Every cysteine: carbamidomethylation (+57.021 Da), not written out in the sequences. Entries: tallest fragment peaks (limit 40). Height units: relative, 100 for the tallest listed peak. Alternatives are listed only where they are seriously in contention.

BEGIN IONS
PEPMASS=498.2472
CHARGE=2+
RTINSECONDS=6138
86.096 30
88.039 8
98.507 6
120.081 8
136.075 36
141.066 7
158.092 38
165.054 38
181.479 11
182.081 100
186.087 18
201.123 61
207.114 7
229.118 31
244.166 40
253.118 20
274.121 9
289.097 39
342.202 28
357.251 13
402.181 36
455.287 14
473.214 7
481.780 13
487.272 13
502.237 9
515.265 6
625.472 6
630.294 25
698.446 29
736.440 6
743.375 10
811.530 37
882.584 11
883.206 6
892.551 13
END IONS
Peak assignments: 182.081 (y1); 253.118 (y2); 229.118 (b2); 342.202 (b3); 502.237 (b4); 630.294 (b5); 743.375 (b6); 88.039 (a1); 201.123 (a2); 274.121 (int(IC)); 289.097 (int(CQ)); 402.181 (int(ICQ)); 473.214 (int(CQIA)); 515.265 (int(IICQ)); 86.096 (immonium L/I); 136.075 (immonium Y)
Putative peptide: DIICQIAY - very high
Error: +0.5 ppm
Matched intensity: 58%
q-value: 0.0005
Source protein: Large ribosomal subunit protein uL18 (RPL5, P46777)
Location: 59-66
Species: Homo sapiens
Neutral mass: 994.480 Da

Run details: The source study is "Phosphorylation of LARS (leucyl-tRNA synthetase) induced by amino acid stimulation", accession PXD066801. Organism of origin: Homo sapiens. Cleaved with trypsin. Recorded on Orbitrap Eclipse.